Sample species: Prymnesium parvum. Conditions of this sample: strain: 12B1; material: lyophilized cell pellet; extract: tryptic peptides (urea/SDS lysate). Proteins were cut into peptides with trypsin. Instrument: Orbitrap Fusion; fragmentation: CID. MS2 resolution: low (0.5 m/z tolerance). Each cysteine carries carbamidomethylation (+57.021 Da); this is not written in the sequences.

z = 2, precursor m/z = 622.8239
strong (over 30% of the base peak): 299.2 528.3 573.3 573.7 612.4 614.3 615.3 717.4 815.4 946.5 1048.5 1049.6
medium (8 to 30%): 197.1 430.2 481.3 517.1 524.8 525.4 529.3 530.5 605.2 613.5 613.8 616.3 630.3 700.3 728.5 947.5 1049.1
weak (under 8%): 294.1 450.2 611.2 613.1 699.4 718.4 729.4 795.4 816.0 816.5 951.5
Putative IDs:
1. NAIMSLSPQQR: 99%
PTMs: none
Elemental formula: C51H89N17O17S
Monoisotopic mass: 1243.6343 Da
Mass error: -0.8 ppm
Explained intensity: 54%
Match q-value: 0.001
Protein: Serine racemase (AB1Y20_002161, A0AB34J9U8)
Residues: 97-107
Stretches of unproven order: N1-I3, P8-R11
Peak assignments: y4 = 528.3 | y5 = 615.3 | y6 = 728.5 | y7 = 815.4 | y8 = 946.5 | b3 = 299.2 | b4 = 430.2 | b5 = 517.1 | b6 = 630.3 | b7 = 717.4 | b6-18 = 612.4 | b7-18 = 699.4 | b7-17 = 700.3 | p-18(2+) = 613.8 | y4 M+1 = 529.3 | y5 M+1 = 616.3 | b7 M+1 = 718.4 | y6 M+1 = 729.4 | y8 M+1 = 947.5